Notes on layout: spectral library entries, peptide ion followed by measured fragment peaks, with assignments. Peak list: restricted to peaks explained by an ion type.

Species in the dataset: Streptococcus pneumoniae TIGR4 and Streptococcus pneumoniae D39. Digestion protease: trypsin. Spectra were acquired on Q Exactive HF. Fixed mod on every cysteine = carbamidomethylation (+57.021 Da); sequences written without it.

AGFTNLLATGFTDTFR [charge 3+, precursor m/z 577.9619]
120.081  100 [imm. F]
639.305  43 [y5]
423.237  41 [y3]
843.401  36 [y7]
538.270  24 [y4]
1015.495  19 [y9]
175.122  18 [y1]
786.386  17 [y6]
944.464  17 [y8]
ID confidence: 0.99

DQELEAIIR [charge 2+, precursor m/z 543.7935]
601.368  100 [y5]
244.092  98 [b2]
472.324  87 [y4]
714.451  75 [y6]
175.120  49 [y1]
227.066  45 [b2-NH3]
373.135  33 [b3]
356.107  27 [b3-NH3]
86.097  27 [imm. L/I]
288.203  26 [y2]
88.040  24 [a1]
271.175  20 [y2-NH3]
226.082  19 [b2-H2O]
583.357  14 [y5-H2O]
243.135  11 [internal-EL]
84.044  8 [imm. E-H2O]
216.098  8 [a2]
ID confidence: 0.99

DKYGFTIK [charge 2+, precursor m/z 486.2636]
129.102  100 [y1-H2O]
84.081  38 [imm. K-NH3]
86.097  37 [imm. L/I]
147.113  32 [y1]
130.086  29 [y1-NH3]
226.120  27 [b2-H2O]
215.138  15 [internal-TI]
260.197  14 [y2]
361.246  14 [y3]
244.128  14 [b2]
728.386  13 [y6]
306.142  10 [b5^2]
565.333  10 [y5]
227.102  9 [b2-NH3]
ID confidence: 0.99

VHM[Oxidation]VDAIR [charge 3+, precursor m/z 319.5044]
175.120  100 [y1]
72.081  87 [imm. V]
237.134  84 [b2]
359.239  80 [y3]
86.097  64 [imm. L/I]
288.202  47 [y2]
384.171  32 [b3]
474.268  23 [y4]
110.072  21 [imm. H]
456.249  18 [y4-H2O]
ID confidence: 0.99